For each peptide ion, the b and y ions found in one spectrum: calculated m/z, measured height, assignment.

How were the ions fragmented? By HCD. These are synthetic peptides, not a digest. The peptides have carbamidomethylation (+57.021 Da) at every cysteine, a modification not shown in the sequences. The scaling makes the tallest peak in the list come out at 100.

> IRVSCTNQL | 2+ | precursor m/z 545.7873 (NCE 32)
```text
977.483|4 = y8
959.473|27 = b8
831.414|100 = b7
717.371|51 = b6
616.324|67 = b5
480.240|34 = b8^2
475.251|2 = y4
456.293|41 = b4
416.211|15 = b7^2
374.203|3 = y3
369.261|11 = b3
359.189|4 = b6^2
308.665|5 = b5^2
270.192|26 = b2
260.160|12 = y2
132.102|16 = y1
```

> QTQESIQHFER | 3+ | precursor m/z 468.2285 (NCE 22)
```text
916.464|1 = y7
716.347|6 = y5
637.810|12 = y10^2
588.289|20 = y4
587.286|29 = y9^2
523.257|69 = y8^2
458.735|100 = y7^2
415.219|21 = y6^2
358.677|11 = y5^2
304.162|2 = y2
294.648|7 = y4^2
230.114|8 = b2
175.119|3 = y1
```

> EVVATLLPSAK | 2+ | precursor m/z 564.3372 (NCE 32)
```text
899.556|28 = y9
800.488|45 = y8
729.451|39 = y7
628.403|21 = y6
515.319|27 = y5
402.235|100 = y4
365.229|2 = y7^2
328.187|9 = b3
305.182|5 = y3
229.118|44 = b2
218.150|4 = y2
147.113|2 = y1
```

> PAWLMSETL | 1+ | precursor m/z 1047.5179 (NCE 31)
```text
916.423|4 = b8
815.376|5 = b7
686.333|7 = b6
599.301|17 = b5
468.261|66 = b4
449.224|2 = y4
355.176|100 = b3
233.150|4 = y2
169.097|16 = b2
```

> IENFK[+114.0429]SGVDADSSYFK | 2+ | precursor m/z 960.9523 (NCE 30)
```text
1564.728|6 = y13
1417.659|22 = y12
1175.521|100 = y11
1088.490|42 = y10
1031.468|9 = y9
989.505|3 = b8
932.400|33 = y8
904.410|16 = y15^2
839.889|11 = y14^2
833.415|6 = b6
817.373|20 = y7
814.365|2 = b14^2
782.868|15 = y13^2
746.383|20 = b5
709.333|10 = y12^2
631.309|23 = y5
544.277|7 = y4
504.245|24 = b4
457.245|9 = y3
357.177|35 = b3
294.181|15 = y2
243.134|20 = b2
147.113|8 = y1
```

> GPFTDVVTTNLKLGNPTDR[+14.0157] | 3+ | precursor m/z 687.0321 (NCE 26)
```text
1141.632|2 = y10
953.007|49 = y17^2
914.505|7 = y8
879.473|100 = y16^2
828.949|68 = y15^2
786.410|12 = y7
771.436|45 = y14^2
722.396|32 = b14^2
721.902|73 = y13^2
716.361|8 = b7
693.885|2 = b13^2
673.326|12 = y6
672.367|43 = y12^2
621.844|10 = y11^2
617.293|12 = b6
616.305|4 = y5
571.320|7 = y10^2
518.225|8 = b5
502.262|7 = y4
457.756|2 = y8^2
403.198|9 = b4
302.150|16 = b3
189.135|3 = y1
155.081|25 = b2
```